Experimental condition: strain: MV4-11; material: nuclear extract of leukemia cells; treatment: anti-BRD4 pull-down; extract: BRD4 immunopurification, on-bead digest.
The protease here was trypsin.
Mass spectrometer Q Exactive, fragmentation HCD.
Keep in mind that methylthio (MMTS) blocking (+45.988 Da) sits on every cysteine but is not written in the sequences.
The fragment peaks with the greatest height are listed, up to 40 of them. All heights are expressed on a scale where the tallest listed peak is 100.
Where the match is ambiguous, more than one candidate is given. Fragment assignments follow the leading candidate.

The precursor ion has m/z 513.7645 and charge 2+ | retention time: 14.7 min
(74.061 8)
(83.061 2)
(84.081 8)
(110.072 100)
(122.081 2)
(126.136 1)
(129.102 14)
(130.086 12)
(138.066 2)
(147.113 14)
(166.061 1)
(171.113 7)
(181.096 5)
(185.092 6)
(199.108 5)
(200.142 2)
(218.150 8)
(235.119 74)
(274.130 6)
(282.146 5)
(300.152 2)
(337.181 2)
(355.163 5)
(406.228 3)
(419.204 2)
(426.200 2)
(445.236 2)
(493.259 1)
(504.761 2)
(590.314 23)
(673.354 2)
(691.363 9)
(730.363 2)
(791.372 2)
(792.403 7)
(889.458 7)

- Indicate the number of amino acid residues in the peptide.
  The peptide has 10 residues.

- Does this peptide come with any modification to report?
  No modification to report.

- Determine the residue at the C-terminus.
  K, that is, lysine.

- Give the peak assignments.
  147.113 -> y1, 218.150 -> y2, 406.228 -> y4, 493.259 -> y5, 590.314 -> y6, 691.363 -> y7, 792.403 -> y8, 889.458 -> y9, 445.236 -> y9^2, 235.119 -> b2, 129.102 -> y1-H2O, 130.086 -> y1-NH3, 673.354 -> y7-H2O, 337.181 -> y7-H2O^2, 419.204 -> b4-H2O, 791.372 -> b8-H2O, 504.761 -> p-H2O^2, 171.113 -> PT-CO internal, 181.096 -> PT-H2O internal, 185.092 -> PS internal, 199.108 -> PT internal, 74.061 -> imm. T, 84.081 -> imm. K-NH3, 110.072 -> imm. H

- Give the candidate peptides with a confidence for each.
  HPTTPSSTAK (prob. 99%)

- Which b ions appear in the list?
  b2.

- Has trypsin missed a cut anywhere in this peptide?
  Zero missed sites.

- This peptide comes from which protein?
  Bromodomain-containing protein 4 (BRD4, O60885), residues 1209 to 1218.

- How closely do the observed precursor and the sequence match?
  The error is +0.3 ppm, given a calculated m/z of 513.7644.